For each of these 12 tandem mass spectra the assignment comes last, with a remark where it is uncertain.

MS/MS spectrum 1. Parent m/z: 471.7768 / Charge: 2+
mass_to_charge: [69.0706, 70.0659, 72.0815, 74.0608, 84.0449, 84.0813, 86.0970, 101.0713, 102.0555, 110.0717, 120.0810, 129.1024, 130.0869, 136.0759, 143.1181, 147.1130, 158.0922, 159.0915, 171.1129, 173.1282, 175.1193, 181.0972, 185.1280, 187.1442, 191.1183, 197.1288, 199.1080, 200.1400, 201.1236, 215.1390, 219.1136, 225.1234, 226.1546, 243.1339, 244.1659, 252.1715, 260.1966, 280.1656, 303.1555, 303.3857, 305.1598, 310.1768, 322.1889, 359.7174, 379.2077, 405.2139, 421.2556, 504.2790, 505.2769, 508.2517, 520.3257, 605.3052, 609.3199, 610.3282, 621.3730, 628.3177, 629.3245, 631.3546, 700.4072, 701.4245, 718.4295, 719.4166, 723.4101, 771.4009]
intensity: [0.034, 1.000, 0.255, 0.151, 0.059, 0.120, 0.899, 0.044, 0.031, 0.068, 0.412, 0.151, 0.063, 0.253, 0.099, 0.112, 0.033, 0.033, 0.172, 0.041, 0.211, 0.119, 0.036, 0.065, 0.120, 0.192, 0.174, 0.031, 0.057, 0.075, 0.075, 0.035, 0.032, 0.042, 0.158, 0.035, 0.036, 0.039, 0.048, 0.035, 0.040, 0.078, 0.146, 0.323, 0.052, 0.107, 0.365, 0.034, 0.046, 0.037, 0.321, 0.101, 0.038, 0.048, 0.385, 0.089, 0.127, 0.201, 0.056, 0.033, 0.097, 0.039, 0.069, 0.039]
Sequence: E[-18.0106]LPTVVFR, probability 85%
PTMs: dehydration on E1
Bond coverage: 5 of 7
Assigned peaks: [(70.0659, "imm. P"), (72.0815, "imm. V"), (74.0608, "imm. T"), (84.0449, "a1"), (86.0970, "imm. L/I"), (120.0810, "imm. F"), (158.0922, "y1-17"), (171.1129, "PT-28 internal"), (173.1282, "TV-28 internal"), (175.1193, "y1"), (181.0972, "PT-18 internal"), (197.1288, "a2"), (199.1080, "PT internal"), (201.1236, "TV internal"), (225.1234, "b2"), (305.1598, "y2-17"), (322.1889, "y2"), (359.7174, "y6^2"), (405.2139, "b4-18"), (421.2556, "y3"), (504.2790, "b5-18"), (520.3257, "y4"), (621.3730, "b6"), (700.4072, "y6-18"), (718.4295, "y6")]

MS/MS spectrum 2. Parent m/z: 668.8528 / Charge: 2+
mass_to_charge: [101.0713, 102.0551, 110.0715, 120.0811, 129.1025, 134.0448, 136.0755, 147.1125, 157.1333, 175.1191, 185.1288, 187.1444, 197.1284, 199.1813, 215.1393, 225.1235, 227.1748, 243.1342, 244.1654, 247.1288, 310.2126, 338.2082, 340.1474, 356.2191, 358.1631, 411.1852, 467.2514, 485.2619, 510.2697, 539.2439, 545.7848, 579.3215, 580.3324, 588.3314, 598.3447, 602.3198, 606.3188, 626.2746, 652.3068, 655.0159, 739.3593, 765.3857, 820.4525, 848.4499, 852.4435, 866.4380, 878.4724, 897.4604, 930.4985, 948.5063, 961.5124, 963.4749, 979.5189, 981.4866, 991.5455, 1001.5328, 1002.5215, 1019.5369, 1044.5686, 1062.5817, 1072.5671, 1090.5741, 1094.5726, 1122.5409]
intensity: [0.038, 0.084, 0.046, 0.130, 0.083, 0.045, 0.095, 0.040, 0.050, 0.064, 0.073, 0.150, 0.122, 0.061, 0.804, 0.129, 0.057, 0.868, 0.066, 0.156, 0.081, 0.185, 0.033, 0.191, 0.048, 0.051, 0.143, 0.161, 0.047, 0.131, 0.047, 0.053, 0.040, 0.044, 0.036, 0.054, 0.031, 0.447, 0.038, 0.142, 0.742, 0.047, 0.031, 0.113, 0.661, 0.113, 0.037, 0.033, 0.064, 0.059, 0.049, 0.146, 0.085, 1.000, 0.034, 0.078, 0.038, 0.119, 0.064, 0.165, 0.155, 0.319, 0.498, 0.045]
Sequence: no confident match

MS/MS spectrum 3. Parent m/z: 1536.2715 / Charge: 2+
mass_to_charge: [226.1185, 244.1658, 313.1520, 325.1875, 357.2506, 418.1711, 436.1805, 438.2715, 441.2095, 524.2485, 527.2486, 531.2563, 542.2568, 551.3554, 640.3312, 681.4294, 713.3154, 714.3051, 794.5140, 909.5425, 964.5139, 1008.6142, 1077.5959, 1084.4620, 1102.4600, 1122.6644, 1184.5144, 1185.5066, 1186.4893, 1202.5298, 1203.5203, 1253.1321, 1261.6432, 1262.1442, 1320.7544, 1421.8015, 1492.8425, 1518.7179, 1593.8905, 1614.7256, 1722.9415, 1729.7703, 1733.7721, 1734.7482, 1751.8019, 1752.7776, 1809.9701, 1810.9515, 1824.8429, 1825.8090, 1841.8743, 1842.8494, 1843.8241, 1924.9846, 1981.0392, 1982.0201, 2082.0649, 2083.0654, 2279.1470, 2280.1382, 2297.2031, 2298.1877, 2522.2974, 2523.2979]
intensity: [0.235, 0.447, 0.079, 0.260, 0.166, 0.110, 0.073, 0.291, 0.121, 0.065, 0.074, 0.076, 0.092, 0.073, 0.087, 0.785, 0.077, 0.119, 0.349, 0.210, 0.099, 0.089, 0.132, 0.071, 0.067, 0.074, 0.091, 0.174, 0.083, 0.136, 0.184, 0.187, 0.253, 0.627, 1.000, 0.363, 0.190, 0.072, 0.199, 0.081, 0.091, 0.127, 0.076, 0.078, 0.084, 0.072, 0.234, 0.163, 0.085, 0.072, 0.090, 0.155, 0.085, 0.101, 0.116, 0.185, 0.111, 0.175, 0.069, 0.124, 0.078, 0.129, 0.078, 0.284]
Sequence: FSNSIPQSQTGN[+0.9840]SETATPTNVDLPQVIPK, probability 95%
PTMs: deamidation on N12
Bond coverage: 19 of 28
Assigned peaks: [(226.1185, "PQ internal"), (244.1658, "y2"), (313.1520, "PQS internal"), (325.1875, "PQV internal"), (357.2506, "y3"), (418.1711, "b4-18"), (436.1805, "b4"), (438.2715, "LPQV internal"), (441.2095, "PQSQ internal"), (527.2486, "PTNVD internal"), (531.2563, "b5-18"), (542.2568, "PQSQT internal"), (640.3312, "PTNVDL internal"), (681.4294, "y6"), (794.5140, "y7"), (909.5425, "y8"), (1008.6142, "y9"), (1122.6644, "y10"), (1253.1321, "y24-18^2"), (1262.1442, "y24^2"), (1320.7544, "y12"), (1421.8015, "y13"), (1492.8425, "y14"), (1593.8905, "y15"), (1722.9415, "y16"), (1733.7721, "b17-18"), (1734.7482, "b17-17"), (1751.8019, "b17"), (1809.9701, "y17"), (1924.9846, "y18"), (1982.0201, "y19"), (2083.0654, "y20"), (2280.1382, "y22-18"), (2298.1877, "y22"), (2523.2979, "y24")]

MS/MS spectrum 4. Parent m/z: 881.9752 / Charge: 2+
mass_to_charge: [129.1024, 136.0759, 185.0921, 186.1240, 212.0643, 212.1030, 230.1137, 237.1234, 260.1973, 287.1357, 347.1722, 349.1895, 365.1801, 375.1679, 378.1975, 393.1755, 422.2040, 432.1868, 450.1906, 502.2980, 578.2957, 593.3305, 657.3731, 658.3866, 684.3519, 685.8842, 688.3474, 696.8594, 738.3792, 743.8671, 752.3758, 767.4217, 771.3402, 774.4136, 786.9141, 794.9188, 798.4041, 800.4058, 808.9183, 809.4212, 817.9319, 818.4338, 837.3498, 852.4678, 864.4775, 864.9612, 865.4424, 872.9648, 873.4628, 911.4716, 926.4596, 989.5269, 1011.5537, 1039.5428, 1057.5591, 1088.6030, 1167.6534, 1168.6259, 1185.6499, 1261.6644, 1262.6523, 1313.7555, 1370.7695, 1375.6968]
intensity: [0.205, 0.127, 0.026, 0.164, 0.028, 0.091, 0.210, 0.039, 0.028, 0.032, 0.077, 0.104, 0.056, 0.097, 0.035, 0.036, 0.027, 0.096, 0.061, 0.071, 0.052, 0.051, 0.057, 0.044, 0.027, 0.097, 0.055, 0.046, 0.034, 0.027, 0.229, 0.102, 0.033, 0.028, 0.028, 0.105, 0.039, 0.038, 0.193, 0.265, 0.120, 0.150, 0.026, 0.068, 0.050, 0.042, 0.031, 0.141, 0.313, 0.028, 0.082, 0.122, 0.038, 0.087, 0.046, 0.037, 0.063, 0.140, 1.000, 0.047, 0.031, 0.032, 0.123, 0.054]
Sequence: none found

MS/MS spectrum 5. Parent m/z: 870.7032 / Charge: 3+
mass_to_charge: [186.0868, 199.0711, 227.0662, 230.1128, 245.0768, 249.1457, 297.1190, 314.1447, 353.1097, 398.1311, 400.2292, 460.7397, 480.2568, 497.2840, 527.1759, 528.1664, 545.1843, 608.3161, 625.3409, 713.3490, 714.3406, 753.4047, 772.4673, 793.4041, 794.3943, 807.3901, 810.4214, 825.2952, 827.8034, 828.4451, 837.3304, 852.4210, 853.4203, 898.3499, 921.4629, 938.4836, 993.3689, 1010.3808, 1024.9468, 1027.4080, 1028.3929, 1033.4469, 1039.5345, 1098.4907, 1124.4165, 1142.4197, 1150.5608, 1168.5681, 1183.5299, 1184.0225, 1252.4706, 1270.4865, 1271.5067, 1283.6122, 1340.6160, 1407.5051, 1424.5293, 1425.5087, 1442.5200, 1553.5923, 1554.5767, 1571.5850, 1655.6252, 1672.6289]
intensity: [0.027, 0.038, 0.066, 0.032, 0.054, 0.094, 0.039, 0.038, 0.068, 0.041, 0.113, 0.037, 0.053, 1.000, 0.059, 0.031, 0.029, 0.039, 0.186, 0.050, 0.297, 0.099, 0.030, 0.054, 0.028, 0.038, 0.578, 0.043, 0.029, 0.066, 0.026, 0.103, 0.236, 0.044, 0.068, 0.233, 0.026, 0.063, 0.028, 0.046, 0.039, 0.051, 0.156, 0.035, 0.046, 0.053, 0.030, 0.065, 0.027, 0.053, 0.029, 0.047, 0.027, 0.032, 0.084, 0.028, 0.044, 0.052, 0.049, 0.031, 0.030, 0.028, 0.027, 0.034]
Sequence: EDGNEED[-18.0106]KENQGDETQGQQPPQR, probability 50% / EDGNEEDKE[-18.0106]NQGDETQGQQPPQR, probability 20% / EDGNEE[-18.0106]DKENQGDETQGQQPPQR, probability 20%
Localization is not certain.
Assigned peaks, assuming the first: [(186.0868, "QG internal"), (227.0662, "b2-18"), (230.1128, "TQ internal"), (245.0768, "b2"), (249.1457, "y4^2"), (314.1447, "QGQ internal"), (398.1311, "b4-18"), (400.2292, "y3"), (480.2568, "y4-17"), (497.2840, "y4"), (527.1759, "b5-18"), (528.1664, "b5-17"), (545.1843, "b5"), (608.3161, "y5-17"), (625.3409, "y5"), (753.4047, "y6"), (793.4041, "y7-17"), (810.4214, "y7"), (827.8034, "b15-18^2"), (921.4629, "y8-17"), (938.4836, "y8"), (993.3689, "b18^2"), (1010.3808, "b9-18"), (1024.9468, "y18-17^2"), (1028.3929, "b9"), (1033.4469, "y18^2"), (1039.5345, "y9"), (1124.4165, "b10-18"), (1142.4197, "b10"), (1150.5608, "y10-18"), (1168.5681, "y10"), (1183.5299, "y21^2"), (1184.0225, "y21^2 M+1"), (1252.4706, "b11-18"), (1270.4865, "b11"), (1283.6122, "y11"), (1340.6160, "y12"), (1424.5293, "b13-18"), (1425.5087, "b13-17"), (1442.5200, "b13"), (1553.5923, "b14-18"), (1554.5767, "b14-17"), (1571.5850, "b14"), (1655.6252, "b15-17"), (1672.6289, "b15")]

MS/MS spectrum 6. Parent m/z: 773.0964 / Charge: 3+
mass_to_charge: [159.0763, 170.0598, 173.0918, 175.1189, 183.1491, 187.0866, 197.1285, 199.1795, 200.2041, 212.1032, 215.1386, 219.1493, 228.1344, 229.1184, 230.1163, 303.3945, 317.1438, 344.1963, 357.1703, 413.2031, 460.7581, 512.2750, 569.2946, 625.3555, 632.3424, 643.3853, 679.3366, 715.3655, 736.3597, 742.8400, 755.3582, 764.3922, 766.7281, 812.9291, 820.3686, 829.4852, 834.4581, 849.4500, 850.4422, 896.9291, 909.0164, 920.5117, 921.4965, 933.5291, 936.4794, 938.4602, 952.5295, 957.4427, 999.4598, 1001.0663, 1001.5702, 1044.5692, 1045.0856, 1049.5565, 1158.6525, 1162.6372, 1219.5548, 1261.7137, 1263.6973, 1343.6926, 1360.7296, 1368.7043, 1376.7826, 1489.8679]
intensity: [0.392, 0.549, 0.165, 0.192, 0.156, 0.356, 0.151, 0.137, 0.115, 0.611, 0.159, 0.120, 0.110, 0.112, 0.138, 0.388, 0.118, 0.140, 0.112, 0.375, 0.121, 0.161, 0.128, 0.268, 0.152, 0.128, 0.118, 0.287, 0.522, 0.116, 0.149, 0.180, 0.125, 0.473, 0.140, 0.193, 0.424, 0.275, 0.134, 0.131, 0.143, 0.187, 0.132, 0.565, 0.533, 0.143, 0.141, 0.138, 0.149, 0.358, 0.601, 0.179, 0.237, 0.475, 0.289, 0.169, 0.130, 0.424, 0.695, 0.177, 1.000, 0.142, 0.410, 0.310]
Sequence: ASASPSLDVLITLLSLGSN[-17.0265]GYKK, probability 70%
Assigned peaks: [(159.0763, "b2"), (212.1032, "b3-18"), (230.1163, "b3"), (317.1438, "b4"), (413.2031, "PSLD internal"), (625.3555, "PSLDVL internal"), (632.3424, "y12^2"), (679.3366, "y6"), (736.3597, "y7"), (849.4500, "y8"), (909.0164, "y17^2"), (936.4794, "y9"), (952.5295, "y18^2"), (1001.0663, "y19^2"), (1001.5702, "y19^2 M+1"), (1044.5692, "y20^2"), (1049.5565, "y10"), (1162.6372, "y11"), (1263.6973, "y12"), (1376.7826, "y13"), (1489.8679, "y14")]

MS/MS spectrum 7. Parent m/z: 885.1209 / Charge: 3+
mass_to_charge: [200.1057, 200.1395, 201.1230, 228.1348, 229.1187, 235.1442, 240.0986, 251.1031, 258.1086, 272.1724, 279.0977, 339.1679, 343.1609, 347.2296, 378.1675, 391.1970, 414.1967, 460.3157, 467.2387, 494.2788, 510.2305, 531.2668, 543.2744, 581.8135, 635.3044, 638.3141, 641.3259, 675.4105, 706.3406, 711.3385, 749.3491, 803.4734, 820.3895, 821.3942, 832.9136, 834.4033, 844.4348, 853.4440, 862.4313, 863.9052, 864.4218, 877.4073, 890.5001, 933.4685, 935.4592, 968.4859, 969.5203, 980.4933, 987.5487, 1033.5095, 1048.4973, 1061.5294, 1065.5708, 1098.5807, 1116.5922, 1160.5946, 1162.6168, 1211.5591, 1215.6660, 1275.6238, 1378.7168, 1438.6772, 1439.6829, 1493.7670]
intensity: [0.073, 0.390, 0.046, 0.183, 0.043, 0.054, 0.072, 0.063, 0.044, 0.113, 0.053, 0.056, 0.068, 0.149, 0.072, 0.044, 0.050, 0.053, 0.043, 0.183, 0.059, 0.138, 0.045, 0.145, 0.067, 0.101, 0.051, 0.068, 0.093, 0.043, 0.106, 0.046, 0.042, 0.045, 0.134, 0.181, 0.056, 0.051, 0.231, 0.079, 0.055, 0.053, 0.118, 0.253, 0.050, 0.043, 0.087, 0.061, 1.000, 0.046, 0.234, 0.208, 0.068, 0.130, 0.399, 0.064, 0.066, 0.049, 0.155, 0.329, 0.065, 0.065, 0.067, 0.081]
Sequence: [+57.0215]-GIYKDDIAQVDYVEPSQNTISLK, probability 65%
Assigned peaks: [(200.1395, "a2"), (201.1230, "IS internal"), (228.1348, "b2"), (229.1187, "DI internal"), (251.1031, "DY-28 internal"), (279.0977, "DY internal"), (343.1609, "QVD internal"), (347.2296, "y3"), (378.1675, "VDY internal"), (391.1970, "b3"), (414.1967, "AQVD internal"), (460.3157, "y4"), (467.2387, "b8^2"), (494.2788, "y9^2"), (531.2668, "b9^2"), (638.3141, "b11^2"), (641.3259, "PSQNTI internal"), (675.4105, "y6"), (711.3385, "b12-17^2"), (749.3491, "b6"), (803.4734, "y7"), (862.4313, "b7"), (890.5001, "y8"), (933.4685, "b8"), (987.5487, "y9"), (1061.5294, "b9"), (1098.5807, "y10-18"), (1116.5922, "y10"), (1160.5946, "b10"), (1215.6660, "y11"), (1275.6238, "b11"), (1378.7168, "y12"), (1438.6772, "b12"), (1439.6829, "b12 M+1"), (1493.7670, "y13")]

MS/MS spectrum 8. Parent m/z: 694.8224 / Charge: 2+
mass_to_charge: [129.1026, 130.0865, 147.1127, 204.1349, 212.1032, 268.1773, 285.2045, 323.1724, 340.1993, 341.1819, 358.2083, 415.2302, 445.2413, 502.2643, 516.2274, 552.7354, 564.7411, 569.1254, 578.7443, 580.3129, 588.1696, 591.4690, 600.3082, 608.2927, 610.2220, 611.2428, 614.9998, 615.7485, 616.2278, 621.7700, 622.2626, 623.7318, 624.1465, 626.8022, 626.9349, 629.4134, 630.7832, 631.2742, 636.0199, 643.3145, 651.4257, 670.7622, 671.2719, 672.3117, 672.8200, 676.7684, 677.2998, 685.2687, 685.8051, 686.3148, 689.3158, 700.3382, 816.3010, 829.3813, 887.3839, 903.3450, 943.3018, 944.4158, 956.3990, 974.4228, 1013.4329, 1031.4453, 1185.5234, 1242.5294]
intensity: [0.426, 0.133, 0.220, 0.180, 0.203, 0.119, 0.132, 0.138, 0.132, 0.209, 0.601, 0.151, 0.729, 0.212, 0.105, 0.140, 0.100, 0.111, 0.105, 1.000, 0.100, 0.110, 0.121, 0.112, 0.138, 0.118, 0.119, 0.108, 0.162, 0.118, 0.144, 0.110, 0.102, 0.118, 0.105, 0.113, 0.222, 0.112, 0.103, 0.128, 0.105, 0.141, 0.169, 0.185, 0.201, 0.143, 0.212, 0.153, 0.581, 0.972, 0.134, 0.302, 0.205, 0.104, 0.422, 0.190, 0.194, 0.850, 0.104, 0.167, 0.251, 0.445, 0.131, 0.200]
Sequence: no confident match

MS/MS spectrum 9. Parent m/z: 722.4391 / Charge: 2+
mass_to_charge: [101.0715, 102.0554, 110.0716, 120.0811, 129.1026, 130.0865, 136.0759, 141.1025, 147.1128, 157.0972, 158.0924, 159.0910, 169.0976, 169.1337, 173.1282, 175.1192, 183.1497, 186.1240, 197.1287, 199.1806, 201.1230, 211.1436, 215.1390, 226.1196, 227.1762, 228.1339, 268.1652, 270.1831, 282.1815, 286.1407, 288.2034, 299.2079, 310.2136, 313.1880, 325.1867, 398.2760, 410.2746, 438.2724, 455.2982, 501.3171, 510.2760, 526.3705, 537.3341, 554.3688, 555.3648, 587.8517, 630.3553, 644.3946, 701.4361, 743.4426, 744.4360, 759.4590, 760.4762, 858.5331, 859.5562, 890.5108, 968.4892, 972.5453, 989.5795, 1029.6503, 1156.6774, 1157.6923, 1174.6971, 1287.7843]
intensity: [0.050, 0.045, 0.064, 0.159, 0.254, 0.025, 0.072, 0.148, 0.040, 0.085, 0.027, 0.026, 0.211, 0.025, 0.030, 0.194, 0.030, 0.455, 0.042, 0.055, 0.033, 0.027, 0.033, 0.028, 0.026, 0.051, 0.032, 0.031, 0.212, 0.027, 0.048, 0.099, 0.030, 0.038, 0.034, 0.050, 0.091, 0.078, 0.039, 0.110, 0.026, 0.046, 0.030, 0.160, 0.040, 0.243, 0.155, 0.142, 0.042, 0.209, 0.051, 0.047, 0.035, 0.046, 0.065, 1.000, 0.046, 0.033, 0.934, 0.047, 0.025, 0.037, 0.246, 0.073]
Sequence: none found

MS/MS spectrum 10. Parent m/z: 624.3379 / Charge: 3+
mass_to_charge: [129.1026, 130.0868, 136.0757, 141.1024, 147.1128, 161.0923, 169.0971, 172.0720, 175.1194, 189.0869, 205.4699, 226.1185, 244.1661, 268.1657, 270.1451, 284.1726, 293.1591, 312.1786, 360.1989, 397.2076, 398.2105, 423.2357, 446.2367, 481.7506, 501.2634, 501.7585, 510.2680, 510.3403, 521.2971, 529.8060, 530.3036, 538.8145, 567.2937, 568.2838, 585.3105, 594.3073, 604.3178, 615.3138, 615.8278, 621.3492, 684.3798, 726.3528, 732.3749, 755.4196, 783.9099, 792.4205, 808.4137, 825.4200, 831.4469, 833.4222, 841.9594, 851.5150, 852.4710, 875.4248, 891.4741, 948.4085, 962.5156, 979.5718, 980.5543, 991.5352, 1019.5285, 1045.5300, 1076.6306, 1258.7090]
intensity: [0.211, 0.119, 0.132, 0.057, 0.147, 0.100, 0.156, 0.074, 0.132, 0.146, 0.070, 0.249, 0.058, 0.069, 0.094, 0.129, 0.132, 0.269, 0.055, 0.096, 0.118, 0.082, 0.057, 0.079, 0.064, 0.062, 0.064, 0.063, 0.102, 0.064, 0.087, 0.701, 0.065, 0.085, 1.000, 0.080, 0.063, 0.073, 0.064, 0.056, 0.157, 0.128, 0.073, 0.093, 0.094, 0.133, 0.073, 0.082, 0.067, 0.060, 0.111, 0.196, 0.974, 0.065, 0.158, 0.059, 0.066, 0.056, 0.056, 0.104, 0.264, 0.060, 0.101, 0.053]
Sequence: TSVYR[+28.0313]QQQPAVPQGQR, probability 85%
PTMs: dimethylation on R5
Bond coverage: 9 of 15
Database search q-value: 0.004
Assigned peaks: [(136.0757, "imm. Y"), (141.1024, "PA-28 internal"), (161.0923, "a2"), (169.0971, "PA internal"), (175.1194, "y1"), (189.0869, "b2"), (226.1185, "QP internal"), (268.1657, "PAV internal"), (270.1451, "b3-18"), (293.1591, "y5^2"), (360.1989, "y3"), (446.2367, "b7^2"), (501.2634, "b8-18^2"), (501.7585, "b8-17^2"), (510.2680, "b8^2"), (568.2838, "y5-17"), (585.3105, "y5"), (594.3073, "b10^2"), (604.3178, "YR[+28.0313]QQ internal"), (684.3798, "y6"), (755.4196, "y7"), (783.9099, "y13-17^2"), (792.4205, "y13^2"), (841.9594, "y14^2"), (852.4710, "y8"), (891.4741, "b7"), (991.5352, "a8"), (1019.5285, "b8")]

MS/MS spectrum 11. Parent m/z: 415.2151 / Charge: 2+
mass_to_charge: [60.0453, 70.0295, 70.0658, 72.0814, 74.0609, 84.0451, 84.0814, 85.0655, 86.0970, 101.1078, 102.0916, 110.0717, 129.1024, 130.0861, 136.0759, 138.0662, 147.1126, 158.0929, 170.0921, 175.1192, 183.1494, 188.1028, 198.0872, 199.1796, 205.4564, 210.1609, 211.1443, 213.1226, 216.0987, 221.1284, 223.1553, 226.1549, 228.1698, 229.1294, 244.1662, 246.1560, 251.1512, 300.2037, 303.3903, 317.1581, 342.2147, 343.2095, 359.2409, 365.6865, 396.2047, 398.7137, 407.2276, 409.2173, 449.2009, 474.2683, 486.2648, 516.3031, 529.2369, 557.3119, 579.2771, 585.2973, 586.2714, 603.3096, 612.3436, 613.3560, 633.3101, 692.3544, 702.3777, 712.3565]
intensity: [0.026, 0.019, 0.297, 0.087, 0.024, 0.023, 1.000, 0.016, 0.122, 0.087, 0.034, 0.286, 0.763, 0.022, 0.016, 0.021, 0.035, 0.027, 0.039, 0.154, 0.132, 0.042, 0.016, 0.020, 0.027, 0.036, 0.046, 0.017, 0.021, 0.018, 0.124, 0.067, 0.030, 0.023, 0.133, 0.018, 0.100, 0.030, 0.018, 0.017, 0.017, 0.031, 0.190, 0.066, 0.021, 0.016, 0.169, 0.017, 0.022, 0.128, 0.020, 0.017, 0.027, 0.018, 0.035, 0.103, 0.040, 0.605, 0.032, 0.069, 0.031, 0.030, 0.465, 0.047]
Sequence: not identified

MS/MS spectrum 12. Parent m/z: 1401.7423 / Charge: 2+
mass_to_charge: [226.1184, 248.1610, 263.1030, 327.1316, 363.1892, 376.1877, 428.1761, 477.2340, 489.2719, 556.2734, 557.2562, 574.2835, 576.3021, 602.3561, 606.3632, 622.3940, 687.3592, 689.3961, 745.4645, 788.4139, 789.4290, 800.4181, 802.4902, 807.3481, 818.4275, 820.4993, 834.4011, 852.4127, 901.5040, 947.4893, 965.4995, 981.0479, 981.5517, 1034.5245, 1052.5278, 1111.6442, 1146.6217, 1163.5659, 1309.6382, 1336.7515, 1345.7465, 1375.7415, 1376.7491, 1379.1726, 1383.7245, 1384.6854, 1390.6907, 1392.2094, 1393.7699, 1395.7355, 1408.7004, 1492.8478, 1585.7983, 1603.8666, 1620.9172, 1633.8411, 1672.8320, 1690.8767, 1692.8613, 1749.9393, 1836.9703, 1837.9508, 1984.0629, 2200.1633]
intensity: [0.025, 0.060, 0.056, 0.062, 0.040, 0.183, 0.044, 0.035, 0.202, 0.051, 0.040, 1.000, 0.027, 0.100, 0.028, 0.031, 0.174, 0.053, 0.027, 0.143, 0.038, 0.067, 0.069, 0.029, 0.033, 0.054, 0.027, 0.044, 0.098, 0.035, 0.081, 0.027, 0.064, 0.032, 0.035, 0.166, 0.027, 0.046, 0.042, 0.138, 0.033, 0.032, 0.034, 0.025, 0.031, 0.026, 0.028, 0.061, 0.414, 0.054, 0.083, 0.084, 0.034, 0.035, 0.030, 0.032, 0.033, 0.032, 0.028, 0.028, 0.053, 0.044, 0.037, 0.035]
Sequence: DFILISEFSEQVGPQPLLTIPNDTK picked at isotope +1, probability 99%
PTMs: none
Bond coverage: 20 of 24
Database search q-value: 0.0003
Assigned peaks: [(226.1184, "PQ internal"), (248.1610, "y2"), (263.1030, "b2"), (327.1316, "PND internal"), (363.1892, "y3"), (376.1877, "b3"), (428.1761, "PNDT internal"), (477.2340, "y4"), (489.2719, "b4"), (556.2734, "y5-18"), (557.2562, "y5-17"), (574.2835, "y5"), (602.3561, "b5"), (687.3592, "y6"), (689.3961, "b6"), (788.4139, "y7"), (800.4181, "b7-18"), (818.4275, "b7"), (901.5040, "y8"), (947.4893, "b8-18"), (965.4995, "b8"), (1034.5245, "b9-18"), (1052.5278, "b9"), (1111.6442, "y10"), (1163.5659, "b10-18"), (1309.6382, "b11"), (1336.7515, "y12"), (1375.7415, "y13-18"), (1376.7491, "y13-17"), (1390.6907, "b12-18"), (1392.2094, "parent-18^2"), (1393.7699, "y13"), (1408.7004, "b12"), (1492.8478, "y14"), (1603.8666, "y15-17"), (1620.9172, "y15"), (1672.8320, "b15-18"), (1749.9393, "y16"), (1836.9703, "y17"), (1984.0629, "y18")]

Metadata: Sample from Homo sapiens. The study examines how H3.3K27M oncohistones drive CREB5/ID1 expression to sustain stem-like states in diffuse intrinsic pontine glioma cells, and how CREB5 cooperates with BRG1. Flag-tag immunoprecipitation coupled with mass spectrometry was used to identify interaction partners of a Flag-tagged bait, compared with an empty-vector control. Experimental condition: material: anti-Flag immunoprecipitate from whole-cell lysate; extract: Flag affinity pull-down, SDS-PAGE gel bands. Digest: trypsin. Setup: Q Exactive HF, HCD.